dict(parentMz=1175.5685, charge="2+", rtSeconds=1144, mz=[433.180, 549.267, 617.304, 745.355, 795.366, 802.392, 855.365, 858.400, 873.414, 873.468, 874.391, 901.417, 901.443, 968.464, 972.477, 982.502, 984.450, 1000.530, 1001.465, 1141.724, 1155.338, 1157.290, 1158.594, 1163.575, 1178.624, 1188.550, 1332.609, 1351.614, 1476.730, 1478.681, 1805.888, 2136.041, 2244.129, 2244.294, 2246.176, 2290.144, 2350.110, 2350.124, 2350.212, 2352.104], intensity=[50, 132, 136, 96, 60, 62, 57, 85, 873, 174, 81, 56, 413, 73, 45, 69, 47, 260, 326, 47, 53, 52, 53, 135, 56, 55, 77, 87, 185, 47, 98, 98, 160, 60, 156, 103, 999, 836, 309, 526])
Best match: DVMSLAQGVVYWQPPEAAM(+15.99)NK (confidence 99%)
PTMs: oxidation on M19
Chemical formula: C104H160N26O32S2
Calculated monoisotopic mass: 2349.1133 Da
Error: +3.9 ppm
Backbone bonds with an ion: 10 of 20
Source protein: Os01g0178000 protein (P0509B06.2-1, A2ZPW5)
Residues: 31-51
Species: Oryza sativa
Residues the ladder does not order: D1-V2, M3-S4, L5-A6, P14-K21
Matched peaks:
873.41,y8
1001.47,y9
2136.04,y19
433.18,b4
617.30,b6
745.36,b7
802.39,b8
901.44,b9
1000.53,b10
1163.58,b11
984.45,y9-NH3
858.40,y15-H2O²⁺
982.50,b10-H2O
1332.61,b12-NH3
2350.12,precursor

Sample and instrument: Sampled organism(s): Oryza sativa. Recorded for this sample: strain: Zhonghua 11; genotype: pAct::DNR1-Flag transgenic; treatment: anti-Flag co-immunoprecipitation of DNR1-Flag; extract: anti-Flag immunoprecipitate, gel band. The protease here was trypsin. The measurements used autoflex as the mass spectrometer and CID for fragmentation.